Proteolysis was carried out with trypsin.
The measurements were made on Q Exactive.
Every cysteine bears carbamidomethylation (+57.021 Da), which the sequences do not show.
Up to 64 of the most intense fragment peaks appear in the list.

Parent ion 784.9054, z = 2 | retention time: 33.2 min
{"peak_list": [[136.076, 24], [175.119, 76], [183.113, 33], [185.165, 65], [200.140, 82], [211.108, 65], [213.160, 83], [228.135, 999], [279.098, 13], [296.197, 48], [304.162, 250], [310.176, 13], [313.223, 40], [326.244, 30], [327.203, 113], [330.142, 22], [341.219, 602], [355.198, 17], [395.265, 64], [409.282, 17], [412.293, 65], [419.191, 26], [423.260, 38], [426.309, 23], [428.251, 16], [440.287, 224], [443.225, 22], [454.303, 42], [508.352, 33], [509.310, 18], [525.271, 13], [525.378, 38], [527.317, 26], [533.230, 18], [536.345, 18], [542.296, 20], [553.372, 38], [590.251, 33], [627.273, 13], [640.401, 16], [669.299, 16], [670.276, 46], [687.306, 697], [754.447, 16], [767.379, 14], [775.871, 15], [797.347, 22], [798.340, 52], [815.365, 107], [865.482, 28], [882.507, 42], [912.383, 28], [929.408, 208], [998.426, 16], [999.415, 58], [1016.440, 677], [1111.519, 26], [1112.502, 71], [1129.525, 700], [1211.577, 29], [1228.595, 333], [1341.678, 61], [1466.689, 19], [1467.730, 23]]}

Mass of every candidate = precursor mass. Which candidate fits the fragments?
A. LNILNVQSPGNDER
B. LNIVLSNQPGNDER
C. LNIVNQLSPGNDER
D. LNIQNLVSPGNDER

B; LNIVLSNQPGNDER. Ion matches (b and y): 12 for A, 19 for B, 13 for C and 11 for D.

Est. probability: 99%
Assigned peaks: y1 (175.12); internal IV-CO (185.17); a2 (200.14); b2-NH3 (211.11); internal IV (213.16); b2 (228.14); y2 (304.16); a3 (313.22); internal IVL (326.24); internal NIV (327.20); internal SNQ (330.14); b3 (341.22); a4 (412.29); y3 (419.19); b4-NH3 (423.26); b4 (440.29); internal LSNQ (443.23); a5 (525.38); y4 (533.23); b5-NH3 (536.35); b5 (553.37); y5 (590.25); b6 (640.40); y6-H2O (669.30); y6-NH3 (670.28); y6 (687.31); b7 (754.45); y7-NH3 (798.34); y7 (815.37); b8-NH3 (865.48); b8 (882.51); y8-NH3 (912.38); y8 (929.41); y9-H2O (998.43); y9-NH3 (999.42); y9 (1016.44); y10-H2O (1111.52); y10-NH3 (1112.50); y10 (1129.53); y11-NH3 (1211.58); y11 (1228.60); y12 (1341.68)